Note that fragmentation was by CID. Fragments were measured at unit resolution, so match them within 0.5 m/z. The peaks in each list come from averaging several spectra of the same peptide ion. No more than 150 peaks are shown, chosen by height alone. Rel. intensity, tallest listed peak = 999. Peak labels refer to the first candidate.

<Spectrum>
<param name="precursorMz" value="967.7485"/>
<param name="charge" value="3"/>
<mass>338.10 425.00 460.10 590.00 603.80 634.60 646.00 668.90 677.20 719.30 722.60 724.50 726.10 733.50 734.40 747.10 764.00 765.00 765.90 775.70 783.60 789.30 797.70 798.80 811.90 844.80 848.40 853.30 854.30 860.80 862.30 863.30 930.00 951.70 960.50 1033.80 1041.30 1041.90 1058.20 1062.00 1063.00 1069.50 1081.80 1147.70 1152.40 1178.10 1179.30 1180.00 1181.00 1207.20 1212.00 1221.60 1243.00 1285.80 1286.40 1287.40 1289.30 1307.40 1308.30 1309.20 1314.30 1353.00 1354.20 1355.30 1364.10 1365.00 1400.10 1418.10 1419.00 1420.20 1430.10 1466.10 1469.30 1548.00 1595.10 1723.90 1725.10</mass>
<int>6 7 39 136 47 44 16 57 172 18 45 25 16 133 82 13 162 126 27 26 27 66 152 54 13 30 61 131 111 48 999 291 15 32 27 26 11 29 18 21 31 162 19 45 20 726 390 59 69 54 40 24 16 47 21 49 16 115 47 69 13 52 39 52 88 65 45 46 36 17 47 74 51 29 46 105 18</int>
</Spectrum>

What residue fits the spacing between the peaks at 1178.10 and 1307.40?
The separation is 129.30, consistent with glutamate (E) at residue mass 129.04.

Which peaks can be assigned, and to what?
{"460.10": "y4", "1178.10": "y10", "1307.40": "y11 +E", "848.40": "y14++ +FLQ", "1069.50": "y18++", "764.00": "b6", "603.80": "b10++", "677.20": "b11++ +F", "733.50": "b12++ +L", "797.70": "b13++ +Q", "862.30": "b14++ +E", "1221.60": "b20++", "1285.80": "b21++ +E", "1364.10": "b23++ +GV", "853.30": "b14-H2O++", "590.00": "y5-NH3 or y10++", "1308.30": "y11 isotope"}

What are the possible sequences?
  SC(cam)SHYEPPTFFLQEPEDDDFEGVR (0.99)

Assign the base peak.
The peak at m/z 862.30 belongs to b14++, i.e. the first 14 residues (SCSHYEPPTFFLQE), charge 2+.

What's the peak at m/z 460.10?
m/z 460.10 is identified as y4, representing the last 4 residues (EGVR), charge 1+.